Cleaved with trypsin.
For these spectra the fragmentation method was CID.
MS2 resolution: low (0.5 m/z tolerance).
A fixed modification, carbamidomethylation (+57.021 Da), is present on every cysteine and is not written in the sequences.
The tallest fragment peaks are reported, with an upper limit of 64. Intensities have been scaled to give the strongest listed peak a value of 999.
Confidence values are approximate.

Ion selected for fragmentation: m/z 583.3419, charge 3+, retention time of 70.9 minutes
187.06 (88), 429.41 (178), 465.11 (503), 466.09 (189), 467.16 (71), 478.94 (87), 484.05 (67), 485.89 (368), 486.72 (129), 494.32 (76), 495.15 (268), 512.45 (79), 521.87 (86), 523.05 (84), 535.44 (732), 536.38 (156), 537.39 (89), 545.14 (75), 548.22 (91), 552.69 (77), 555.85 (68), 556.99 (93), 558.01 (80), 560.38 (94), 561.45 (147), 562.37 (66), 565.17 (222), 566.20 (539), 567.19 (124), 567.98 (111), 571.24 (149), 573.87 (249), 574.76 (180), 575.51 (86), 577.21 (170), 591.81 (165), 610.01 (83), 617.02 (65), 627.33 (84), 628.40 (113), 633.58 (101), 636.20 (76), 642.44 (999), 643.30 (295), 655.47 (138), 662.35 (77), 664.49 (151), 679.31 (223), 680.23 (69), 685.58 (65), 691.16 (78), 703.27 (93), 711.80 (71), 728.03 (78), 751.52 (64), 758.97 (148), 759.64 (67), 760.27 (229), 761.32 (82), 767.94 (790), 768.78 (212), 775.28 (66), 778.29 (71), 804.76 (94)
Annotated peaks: y4 at 465.11; y5 +T at 566.20; y6 +L at 679.31; y7 +V at 778.29; b8++ at 429.41; b9++ +L at 485.89; b10++ +V at 535.44; b11++ +L at 591.81; b12++ +T at 642.44; b14++ +GN at 728.03; y5-H2O at 548.22; y4 isotope at 466.09; y5 isotope at 567.19; y6 isotope at 680.23
Best hit: IDHALPLPLVLTGNFK
Confidence: 90%
Lower-ranked matches: nothing close
Modified residues: none; Molecular formula: C83H134N20O21; Monoisotopic mass: 1747.0032 Da; Backbone bonds with an ion: 6 of 15; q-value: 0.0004; Observed mass: 1747.004 Da; Residues the ladder does not order: I1-P8, G13-N14, F15-K16